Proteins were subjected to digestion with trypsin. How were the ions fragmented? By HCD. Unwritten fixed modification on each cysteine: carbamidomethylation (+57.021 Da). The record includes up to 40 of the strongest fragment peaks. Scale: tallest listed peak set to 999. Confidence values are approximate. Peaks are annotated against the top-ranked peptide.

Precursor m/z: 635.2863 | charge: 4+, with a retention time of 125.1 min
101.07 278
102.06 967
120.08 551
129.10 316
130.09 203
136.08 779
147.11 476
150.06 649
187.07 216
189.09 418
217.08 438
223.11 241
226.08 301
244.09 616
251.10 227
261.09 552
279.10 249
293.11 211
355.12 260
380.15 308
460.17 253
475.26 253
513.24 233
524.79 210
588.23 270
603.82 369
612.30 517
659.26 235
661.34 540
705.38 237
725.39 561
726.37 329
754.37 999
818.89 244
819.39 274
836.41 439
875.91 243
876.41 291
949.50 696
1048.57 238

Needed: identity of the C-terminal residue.
It is lysine (K).

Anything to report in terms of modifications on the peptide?
No, nothing to report.

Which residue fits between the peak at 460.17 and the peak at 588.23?
A residue mass of 128.06, that of glutamine (Q), matches the observed gap of 128.06.

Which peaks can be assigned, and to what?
{"147.11": "y1 +K", "705.38": "y5", "836.41": "y6 +M", "949.50": "y7 +L", "475.26": "y7²⁺", "1048.57": "y8 +V", "524.79": "y8²⁺", "603.82": "y10²⁺ +SA", "661.34": "y11²⁺ +D", "754.37": "y13²⁺ +GE", "818.89": "y14²⁺ +E", "875.91": "y15²⁺ +N", "217.08": "b2 +SE", "460.17": "b4 +QD", "588.23": "b5 +Q", "659.26": "b6 +A", "129.10": "y1-H2O", "130.09": "y1-NH3", "819.39": "y6-NH3", "189.09": "a2", "187.07": "internal EG", "244.09": "internal QD", "261.09": "internal ME", "101.07": "Q immonium", "102.06": "E immonium", "876.41": "y15²⁺ 13C"}

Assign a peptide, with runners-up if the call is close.
SEQDQAENEGEDSAVLMERLCK (confident)

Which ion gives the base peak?
mz=754.37; ion=y13²⁺; description=the last 13 residues (GEDSAVLMERLCK), charge 2+

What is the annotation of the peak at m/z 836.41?
The annotation at m/z 836.41 is y6, which stands for the last 6 residues (MERLCK), charge 1+.